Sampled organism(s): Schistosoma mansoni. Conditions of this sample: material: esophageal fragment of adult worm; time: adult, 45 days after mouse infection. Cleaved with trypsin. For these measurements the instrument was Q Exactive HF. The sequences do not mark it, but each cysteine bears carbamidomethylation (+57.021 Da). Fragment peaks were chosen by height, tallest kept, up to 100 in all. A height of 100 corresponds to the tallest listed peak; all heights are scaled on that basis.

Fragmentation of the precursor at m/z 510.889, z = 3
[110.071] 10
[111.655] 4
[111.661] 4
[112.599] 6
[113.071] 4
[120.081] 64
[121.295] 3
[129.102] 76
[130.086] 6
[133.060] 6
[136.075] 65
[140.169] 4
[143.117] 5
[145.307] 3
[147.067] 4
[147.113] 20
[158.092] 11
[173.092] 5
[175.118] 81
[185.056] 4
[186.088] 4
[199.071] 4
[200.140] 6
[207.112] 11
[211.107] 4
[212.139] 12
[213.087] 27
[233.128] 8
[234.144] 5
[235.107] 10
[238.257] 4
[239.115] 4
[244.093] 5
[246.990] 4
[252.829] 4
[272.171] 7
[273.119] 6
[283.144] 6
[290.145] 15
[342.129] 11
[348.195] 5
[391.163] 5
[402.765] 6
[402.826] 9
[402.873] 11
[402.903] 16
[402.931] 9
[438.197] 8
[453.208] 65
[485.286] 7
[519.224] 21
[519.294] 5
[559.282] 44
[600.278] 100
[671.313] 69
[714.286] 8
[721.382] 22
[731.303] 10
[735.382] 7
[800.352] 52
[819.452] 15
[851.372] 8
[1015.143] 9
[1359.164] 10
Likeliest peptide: M[Oxidation]KDQPDEAFYDR (very high)
Modified residues: oxidation on M1; Calculated monoisotopic mass: 1529.6457 Da; Explained intensity: 58%; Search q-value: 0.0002; Protein match: Lipoprotein (A0A5K4FEB9); Protein positions: 1-12
Ion assignments: {"y1": 175.12, "y2": 290.15, "y3": 453.21, "y4": 600.28, "y5": 671.31, "y6": 800.35, "b3": 391.16, "b4": 519.22, "b6": 731.30, "y1-NH3": 158.09, "y2-NH3": 273.12, "b2-CH4SO": 212.14, "internal PD": 213.09, "internal DQ": 244.09, "internal PDE": 342.13, "Imm-F": 120.08, "Imm-Y": 136.08}